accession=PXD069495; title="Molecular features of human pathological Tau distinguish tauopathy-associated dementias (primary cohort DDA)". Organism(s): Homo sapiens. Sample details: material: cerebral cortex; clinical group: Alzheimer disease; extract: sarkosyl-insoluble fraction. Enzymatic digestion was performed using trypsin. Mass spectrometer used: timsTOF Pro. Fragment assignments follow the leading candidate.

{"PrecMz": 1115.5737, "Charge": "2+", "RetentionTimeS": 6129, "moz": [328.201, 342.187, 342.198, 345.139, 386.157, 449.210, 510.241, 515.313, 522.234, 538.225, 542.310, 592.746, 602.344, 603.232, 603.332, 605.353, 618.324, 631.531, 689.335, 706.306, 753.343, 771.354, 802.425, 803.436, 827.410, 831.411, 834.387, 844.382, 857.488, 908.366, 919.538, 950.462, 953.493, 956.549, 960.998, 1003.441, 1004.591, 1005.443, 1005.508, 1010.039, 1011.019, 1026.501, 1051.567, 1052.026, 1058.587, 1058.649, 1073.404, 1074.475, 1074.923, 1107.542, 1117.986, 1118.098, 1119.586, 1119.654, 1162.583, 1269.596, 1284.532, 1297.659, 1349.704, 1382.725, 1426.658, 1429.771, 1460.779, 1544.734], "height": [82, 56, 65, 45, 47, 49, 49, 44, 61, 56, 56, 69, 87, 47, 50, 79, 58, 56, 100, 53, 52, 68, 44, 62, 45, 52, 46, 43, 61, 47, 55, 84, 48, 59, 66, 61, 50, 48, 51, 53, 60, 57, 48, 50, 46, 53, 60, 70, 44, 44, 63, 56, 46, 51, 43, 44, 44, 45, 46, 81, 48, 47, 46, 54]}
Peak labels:
mz,ion
602.344,y5
542.310,b5
689.335,b6 +M[+15.9949]
802.425,b7 +I
328.201,y3-NH3
Call: LPVMTM[+15.9949]IPDVDC[+71.0371]LLWAIGR (prob. 45%) or LPVM[+15.9949]TMIPDVDC[+71.0371]LLWAIGR (prob. 10%)
Neutral mass: 2229.133 Da